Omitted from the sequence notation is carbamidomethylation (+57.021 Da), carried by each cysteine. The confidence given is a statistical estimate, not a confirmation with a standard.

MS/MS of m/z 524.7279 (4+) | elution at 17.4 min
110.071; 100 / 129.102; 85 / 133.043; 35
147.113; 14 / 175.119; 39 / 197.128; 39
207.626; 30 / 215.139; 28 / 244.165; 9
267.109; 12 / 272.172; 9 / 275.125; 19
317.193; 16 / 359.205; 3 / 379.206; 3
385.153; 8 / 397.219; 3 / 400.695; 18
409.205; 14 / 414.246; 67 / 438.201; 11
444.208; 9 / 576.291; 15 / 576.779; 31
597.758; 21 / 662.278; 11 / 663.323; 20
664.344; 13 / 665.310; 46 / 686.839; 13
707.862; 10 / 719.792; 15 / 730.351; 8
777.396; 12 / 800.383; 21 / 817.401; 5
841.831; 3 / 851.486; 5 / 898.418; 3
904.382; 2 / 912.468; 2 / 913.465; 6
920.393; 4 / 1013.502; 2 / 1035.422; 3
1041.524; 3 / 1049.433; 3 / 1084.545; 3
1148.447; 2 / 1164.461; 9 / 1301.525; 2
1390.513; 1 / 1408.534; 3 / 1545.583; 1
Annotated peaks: y1 +R (175.119), y3 +AA (317.193), y4 +P (414.246), y4++ (207.626), b2 +HH (275.125), b9++ (597.758), b10++ +E (662.278), b11++ +D (719.792), b13++ +ED (841.831), y4-NH3 (397.219), immonium H (110.071)
Top hit: HHEMPREYNEDEDPAAR (90%)
Mods: none; Elemental formula: C86H126N28O32S; Monoisotopic mass: 2094.8814 Da; Error: +0.5 ppm; Backbone bonds with an ion: 7 of 16; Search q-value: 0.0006; Observed mass: 2094.882 Da; Order taken from the database: E3-N9, E12-D13

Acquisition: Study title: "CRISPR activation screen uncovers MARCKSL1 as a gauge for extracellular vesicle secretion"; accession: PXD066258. This one is from Homo sapiens. The proteins had been digested by trypsin. Acquired with HCD fragmentation.